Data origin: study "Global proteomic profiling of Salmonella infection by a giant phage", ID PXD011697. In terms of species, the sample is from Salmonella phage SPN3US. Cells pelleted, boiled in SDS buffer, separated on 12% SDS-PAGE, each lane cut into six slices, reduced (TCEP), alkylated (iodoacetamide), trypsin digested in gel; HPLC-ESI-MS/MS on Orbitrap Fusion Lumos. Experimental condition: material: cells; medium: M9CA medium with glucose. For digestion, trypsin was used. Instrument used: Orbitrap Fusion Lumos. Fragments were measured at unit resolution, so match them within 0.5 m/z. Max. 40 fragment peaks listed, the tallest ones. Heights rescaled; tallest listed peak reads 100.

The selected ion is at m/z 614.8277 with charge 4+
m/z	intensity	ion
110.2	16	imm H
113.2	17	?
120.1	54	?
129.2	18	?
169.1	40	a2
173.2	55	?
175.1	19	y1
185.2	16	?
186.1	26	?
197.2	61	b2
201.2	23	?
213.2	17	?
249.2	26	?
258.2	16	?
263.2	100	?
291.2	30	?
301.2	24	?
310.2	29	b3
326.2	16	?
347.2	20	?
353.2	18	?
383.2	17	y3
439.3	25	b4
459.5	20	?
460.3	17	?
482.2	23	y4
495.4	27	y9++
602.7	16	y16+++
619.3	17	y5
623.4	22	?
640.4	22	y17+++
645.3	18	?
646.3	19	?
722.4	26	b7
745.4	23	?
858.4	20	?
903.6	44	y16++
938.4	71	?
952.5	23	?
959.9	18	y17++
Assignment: (+26.02)-LGIEVIAVDRYPDAPAMHVAHR (80%)